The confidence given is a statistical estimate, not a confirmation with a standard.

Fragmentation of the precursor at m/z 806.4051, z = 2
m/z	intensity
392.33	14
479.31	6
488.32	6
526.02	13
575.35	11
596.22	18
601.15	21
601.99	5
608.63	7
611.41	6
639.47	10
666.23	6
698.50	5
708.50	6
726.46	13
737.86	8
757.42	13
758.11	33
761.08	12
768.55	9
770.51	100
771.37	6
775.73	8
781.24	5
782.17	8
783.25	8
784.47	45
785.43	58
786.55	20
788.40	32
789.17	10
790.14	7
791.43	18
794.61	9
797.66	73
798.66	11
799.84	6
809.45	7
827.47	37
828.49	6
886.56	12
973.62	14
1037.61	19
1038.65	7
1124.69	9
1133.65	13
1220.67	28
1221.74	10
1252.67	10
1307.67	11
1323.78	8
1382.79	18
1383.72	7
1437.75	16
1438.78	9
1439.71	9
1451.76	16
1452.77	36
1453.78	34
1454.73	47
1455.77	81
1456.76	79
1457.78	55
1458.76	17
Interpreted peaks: 488.32 = y4; 575.35 = y5; 785.43 = y7; 886.56 = y8; 973.62 = y9; 1133.65 = y10; 1220.67 = y11; 392.33 = b1; 479.31 = b2; 639.47 = b3; 726.46 = b4; 827.47 = b5; 1037.61 = b7; 1124.69 = b8; 1252.67 = b9; 1323.78 = b10; 1437.75 = b11; 768.55 = y7-NH3; 708.50 = b4-H2O; 809.45 = b5-H2O; 611.41 = a3; 698.50 = a4; 797.66 = p-H2O²⁺; 786.55 = y7 isotope; 828.49 = b5 isotope; 1038.65 = b7 isotope; 1221.74 = y11 isotope; 1438.78 = b11 isotope
Putative peptide: [TMTpro]-SSC[Carbamidomethyl]STPLSQANR, confident, 99%
Mods: a TMTpro tag on the N-terminus and carbamidomethylation on C3 | Chemical formula: C58[13C]7H111N19[15N]2O24S | Monoisotopic mass: 1610.8007 Da | Precursor mass error: -3.1 ppm | Intensity explained: 35% | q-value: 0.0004 | Protein match: Eukaryotic translation initiation factor 4E transporter (EIF4ENIF1, Q9NRA8) | Residues: 765-776 | Order not fixed by the main ion series: P6-L7

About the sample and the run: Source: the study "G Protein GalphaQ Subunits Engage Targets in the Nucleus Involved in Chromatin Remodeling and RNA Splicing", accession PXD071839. Sample species: Homo sapiens. Sample details: strain: HEK293A; material: cells; extract: streptavidin pulldown of biotinylated proteins; multiplexed conditions: Galphaq(Q209L)-TurboID, Galphaq(wild type)-TurboID, TurboID-CaaX control. The protease used was trypsin. Recorded with CID fragmentation (instrument: Orbitrap Fusion). Fragment tolerance: 0.5 m/z.